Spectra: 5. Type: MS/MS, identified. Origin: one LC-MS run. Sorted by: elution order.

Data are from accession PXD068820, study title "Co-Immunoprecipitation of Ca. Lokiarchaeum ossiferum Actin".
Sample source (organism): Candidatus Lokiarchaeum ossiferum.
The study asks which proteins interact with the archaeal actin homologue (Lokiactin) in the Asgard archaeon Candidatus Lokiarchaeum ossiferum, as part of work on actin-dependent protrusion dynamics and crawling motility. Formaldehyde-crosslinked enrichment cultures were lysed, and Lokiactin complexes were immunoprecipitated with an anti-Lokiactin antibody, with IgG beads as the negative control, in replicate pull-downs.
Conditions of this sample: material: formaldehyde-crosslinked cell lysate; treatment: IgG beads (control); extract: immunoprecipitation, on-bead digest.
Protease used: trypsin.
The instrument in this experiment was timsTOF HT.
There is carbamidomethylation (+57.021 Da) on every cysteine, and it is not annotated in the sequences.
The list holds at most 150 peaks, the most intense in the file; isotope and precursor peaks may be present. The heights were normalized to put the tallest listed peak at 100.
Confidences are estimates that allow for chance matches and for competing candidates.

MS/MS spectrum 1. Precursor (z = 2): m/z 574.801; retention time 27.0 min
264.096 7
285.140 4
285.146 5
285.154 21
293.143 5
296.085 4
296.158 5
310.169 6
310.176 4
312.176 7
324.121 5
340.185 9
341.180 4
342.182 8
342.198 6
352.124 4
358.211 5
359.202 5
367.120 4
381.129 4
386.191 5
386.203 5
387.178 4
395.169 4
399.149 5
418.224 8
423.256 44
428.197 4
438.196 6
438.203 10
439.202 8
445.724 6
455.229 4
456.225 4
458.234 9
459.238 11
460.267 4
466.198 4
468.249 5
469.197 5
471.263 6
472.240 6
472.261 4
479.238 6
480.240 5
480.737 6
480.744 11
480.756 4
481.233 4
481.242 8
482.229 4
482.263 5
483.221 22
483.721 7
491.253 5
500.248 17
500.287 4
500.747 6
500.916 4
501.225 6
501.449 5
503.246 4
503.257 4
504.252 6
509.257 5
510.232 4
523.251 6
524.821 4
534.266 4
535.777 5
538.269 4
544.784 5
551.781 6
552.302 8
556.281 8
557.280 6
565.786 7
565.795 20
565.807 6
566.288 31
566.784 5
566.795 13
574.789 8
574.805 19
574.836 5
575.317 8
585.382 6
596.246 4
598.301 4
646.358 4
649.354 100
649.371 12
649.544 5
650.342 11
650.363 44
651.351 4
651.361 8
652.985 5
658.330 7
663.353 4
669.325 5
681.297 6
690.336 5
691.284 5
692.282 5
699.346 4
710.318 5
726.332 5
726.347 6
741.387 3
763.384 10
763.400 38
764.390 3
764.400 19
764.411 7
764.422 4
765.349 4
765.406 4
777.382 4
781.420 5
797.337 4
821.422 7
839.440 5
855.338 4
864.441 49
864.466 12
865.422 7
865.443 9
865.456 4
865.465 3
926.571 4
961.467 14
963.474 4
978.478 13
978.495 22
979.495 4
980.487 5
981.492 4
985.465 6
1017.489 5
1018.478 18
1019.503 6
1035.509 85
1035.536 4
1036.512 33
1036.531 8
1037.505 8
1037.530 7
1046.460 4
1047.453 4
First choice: LGNTNPEIYK (confidence 0.99)
Modified residues: none
Intensity explained: 48%
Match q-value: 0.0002
Residues whose order the peaks leave open: Y9-K10
Fragment assignments:
b3 285.15
y2 310.18
int(PEI) 340.19
a4 358.21
b4 386.20
y3 423.26
y8-H2O 2+ 480.74
y8-H2O 2+ 13C 481.24
b5-H2O 482.23
b5-NH3 483.22
b5 500.25
int(PEIY) 503.25
y9-H2O 2+ 509.26
y4 552.30
prec-H2O 2+ 565.80
prec-NH3 2+ 566.29
prec-NH3 2+ 13C 566.78
prec-NH3 2+ 13C 566.80
y5 649.35
b7 726.35
y6 763.40
y6 13C 764.40
b8-H2O 821.42
b8 839.44
y7 864.44
y7 13C 865.44
y8-NH3 961.47
y8 978.50
y8 13C 979.50
b9-NH3 985.47
y9-H2O 1017.49
y9-NH3 1018.48
y9 1035.51
y9 13C 1036.51

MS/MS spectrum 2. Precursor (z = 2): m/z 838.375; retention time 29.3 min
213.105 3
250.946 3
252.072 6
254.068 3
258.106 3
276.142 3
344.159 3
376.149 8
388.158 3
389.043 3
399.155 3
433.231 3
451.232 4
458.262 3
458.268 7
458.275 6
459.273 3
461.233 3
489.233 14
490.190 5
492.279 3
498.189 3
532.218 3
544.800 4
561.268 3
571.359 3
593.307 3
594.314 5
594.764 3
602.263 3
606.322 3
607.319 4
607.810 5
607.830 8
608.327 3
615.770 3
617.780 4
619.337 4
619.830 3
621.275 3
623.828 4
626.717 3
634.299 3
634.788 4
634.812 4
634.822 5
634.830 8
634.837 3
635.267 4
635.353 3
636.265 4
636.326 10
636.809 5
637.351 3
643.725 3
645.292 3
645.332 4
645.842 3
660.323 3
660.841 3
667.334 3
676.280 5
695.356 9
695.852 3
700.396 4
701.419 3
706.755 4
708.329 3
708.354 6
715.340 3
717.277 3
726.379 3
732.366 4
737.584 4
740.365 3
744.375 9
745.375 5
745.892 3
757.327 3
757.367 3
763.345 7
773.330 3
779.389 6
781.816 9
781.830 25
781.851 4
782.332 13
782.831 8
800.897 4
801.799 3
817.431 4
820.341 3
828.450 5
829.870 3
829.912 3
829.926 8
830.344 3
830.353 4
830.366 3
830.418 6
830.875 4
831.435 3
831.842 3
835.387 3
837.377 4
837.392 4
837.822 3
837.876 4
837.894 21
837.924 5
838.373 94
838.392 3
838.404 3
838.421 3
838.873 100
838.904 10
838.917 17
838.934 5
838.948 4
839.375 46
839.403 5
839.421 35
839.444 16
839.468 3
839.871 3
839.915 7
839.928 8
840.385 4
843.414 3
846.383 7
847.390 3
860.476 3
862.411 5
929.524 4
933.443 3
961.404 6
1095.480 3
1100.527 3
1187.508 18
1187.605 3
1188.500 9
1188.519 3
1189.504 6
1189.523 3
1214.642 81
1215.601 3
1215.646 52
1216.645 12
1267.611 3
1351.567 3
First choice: IPDYPEDPQTDEEK (confidence 0.90)
Modified residues: none
Intensity explained: 19%
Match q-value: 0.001
Residues whose order the peaks leave open: P2-Y4, P5-E6, P8-Q9, T10-K14
Fragment assignments:
b4 489.23
y5 621.28
b6 715.34
y13-NH3 2+ 773.33
y13 2+ 781.83
y13 2+ 13C 782.33
y13 2+ 13C2 782.83
prec-NH3 2+ 829.87
b7 830.35
prec 2+ 838.37
y7 846.38
y7 13C 847.39
y8 961.40
y10 1187.51
y10 13C 1188.52
y10 13C2 1189.52

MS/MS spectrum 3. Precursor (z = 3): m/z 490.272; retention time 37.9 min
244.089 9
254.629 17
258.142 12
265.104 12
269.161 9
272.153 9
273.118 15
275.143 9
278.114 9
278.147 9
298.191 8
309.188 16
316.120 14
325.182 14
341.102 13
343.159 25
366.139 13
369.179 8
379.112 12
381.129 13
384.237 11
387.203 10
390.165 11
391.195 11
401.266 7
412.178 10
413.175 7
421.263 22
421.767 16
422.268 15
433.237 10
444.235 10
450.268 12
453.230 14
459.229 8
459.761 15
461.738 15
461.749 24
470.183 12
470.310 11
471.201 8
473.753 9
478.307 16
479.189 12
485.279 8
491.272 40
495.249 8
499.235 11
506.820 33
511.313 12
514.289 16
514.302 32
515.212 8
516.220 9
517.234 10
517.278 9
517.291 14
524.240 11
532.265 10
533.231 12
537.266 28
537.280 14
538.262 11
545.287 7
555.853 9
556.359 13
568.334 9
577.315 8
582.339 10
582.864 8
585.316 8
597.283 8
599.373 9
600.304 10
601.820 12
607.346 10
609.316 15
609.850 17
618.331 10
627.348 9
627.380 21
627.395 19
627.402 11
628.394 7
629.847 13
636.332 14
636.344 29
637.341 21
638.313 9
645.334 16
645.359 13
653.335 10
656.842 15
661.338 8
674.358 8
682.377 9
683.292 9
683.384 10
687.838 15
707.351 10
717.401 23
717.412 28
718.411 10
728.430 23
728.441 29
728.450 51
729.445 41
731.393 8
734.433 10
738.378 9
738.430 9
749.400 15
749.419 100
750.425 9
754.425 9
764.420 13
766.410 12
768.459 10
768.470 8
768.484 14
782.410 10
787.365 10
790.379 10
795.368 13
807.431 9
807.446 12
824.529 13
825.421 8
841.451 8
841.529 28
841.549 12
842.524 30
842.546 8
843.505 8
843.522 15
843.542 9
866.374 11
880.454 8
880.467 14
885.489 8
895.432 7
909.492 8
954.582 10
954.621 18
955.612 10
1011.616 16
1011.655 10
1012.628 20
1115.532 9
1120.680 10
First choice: DENVGILTINRPK (confidence 0.90)
Modified residues: none
Intensity explained: 11%
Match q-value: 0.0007
Residues whose order the peaks leave open: D1-N3, N10-K13
Fragment assignments:
y7 2+ 421.26
y7 2+ 13C 421.77
y7 2+ 13C2 422.27
y4 514.30
b5 515.21
y10 2+ 555.85
y5 627.40
y5 13C 628.39
b12-NH3 2+ 653.34
y6 728.44
y7 841.53
y8 954.62
y9 1011.62

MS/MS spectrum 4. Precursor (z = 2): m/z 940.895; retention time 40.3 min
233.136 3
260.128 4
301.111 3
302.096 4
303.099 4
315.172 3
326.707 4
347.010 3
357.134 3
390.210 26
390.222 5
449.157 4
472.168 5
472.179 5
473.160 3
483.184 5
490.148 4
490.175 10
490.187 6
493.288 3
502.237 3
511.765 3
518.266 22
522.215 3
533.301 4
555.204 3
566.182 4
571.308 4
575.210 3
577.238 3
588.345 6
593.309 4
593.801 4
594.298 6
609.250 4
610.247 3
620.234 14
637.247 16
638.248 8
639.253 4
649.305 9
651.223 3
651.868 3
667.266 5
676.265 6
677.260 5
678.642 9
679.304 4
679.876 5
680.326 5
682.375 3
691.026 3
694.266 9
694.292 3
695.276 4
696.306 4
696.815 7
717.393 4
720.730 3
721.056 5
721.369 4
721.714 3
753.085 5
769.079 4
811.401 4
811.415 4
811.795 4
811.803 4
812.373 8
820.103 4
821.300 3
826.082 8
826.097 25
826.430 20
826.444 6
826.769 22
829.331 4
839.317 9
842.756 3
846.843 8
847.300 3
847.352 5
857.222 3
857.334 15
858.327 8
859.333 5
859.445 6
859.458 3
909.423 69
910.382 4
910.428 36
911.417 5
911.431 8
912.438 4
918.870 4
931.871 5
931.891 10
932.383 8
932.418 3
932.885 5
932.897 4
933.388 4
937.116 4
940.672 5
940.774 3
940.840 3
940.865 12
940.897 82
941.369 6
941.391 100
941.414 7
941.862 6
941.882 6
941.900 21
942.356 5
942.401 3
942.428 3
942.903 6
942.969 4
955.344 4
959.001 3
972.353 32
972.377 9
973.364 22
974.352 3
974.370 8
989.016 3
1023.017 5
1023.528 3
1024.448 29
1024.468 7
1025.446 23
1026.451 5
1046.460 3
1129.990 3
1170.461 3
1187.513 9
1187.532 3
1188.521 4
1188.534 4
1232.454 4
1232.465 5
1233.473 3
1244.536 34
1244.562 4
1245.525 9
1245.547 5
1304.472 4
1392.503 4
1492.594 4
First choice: STADDFGYDPYMQGTGR (confidence 0.99)
Modified residues: none
Intensity explained: 40%
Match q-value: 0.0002
Residues whose order the peaks leave open: S1-T2, G14-R17
Fragment assignments:
b3 260.13
int(ADD) 302.10
y3-H2O 315.17
b4-H2O 357.13
y4 390.21
b5-H2O 472.17
int(DFGY) 483.18
b5 490.18
y5 518.27
a6 609.25
b6 637.25
b6 13C 638.25
b6 13C2 639.25
y6 649.31
b7-H2O 676.27
b7 694.27
y12 2+ 696.31
y7 812.37
a8 829.33
b8-H2O 839.32
y15 2+ 846.84
y15 2+ 13C 847.35
b8 857.33
y8 909.42
y8 13C 910.43
y8 13C2 911.43
y8 13C3 912.44
prec-H2O 2+ 931.89
b9 972.35
b9 13C 973.36
b9 13C2 974.37
y9 1024.45
y9 13C 1025.45
y9 13C2 1026.45
y10 1187.51
y10 13C 1188.52
b11 1232.47
b11 13C 1233.47
y11 1244.54
y11 13C 1245.55

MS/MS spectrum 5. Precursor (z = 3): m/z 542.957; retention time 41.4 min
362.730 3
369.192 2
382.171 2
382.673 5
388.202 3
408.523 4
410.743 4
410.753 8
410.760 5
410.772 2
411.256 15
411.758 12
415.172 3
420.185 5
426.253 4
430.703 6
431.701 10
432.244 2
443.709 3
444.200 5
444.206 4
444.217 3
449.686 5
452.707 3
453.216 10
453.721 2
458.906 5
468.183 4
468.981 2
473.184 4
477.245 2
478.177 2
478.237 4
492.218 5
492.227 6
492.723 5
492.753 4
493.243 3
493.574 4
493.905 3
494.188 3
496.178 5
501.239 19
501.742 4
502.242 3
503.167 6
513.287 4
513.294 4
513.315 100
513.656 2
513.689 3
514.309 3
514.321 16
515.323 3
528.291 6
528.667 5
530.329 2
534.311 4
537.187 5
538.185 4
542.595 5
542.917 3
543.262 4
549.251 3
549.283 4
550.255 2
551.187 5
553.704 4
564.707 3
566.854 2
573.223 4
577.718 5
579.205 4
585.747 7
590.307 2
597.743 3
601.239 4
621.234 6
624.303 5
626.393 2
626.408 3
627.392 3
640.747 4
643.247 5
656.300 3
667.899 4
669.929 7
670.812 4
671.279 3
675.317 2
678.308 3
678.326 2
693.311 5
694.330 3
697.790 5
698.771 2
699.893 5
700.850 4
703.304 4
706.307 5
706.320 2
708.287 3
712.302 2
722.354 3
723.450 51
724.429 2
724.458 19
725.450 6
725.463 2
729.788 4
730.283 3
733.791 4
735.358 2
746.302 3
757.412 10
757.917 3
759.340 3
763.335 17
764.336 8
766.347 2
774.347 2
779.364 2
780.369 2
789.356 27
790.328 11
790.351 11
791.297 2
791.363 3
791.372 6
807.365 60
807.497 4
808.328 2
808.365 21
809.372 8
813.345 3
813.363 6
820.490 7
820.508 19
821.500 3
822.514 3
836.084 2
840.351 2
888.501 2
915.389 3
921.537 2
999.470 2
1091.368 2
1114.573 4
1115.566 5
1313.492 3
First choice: NDEHPITPPIPQIR (confidence 0.90)
Modified residues: none
Intensity explained: 44%
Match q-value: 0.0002
Residues whose order the peaks leave open: N1-H4, P5-I6, P11-R14
Fragment assignments:
y7 2+ 410.75
b8-H2O 2+ 443.71
b8-NH3 2+ 444.20
b8 2+ 452.71
a4 468.18
int(EHPI) 477.25
b4-H2O 478.18
b9-H2O 2+ 492.23
b4 496.18
b9 2+ 501.24
b9 2+ 13C 501.74
b9 2+ 13C2 502.24
y4 513.32
y5 626.41
b6 706.31
y6 723.45
y6 13C 724.46
y6 13C2 725.46
a7 779.36
b7-H2O 789.36
b7-NH3 790.33
b7 807.37
b7 13C 808.37
b7 13C2 809.37
y7 820.51
y8 921.54
b10 1114.57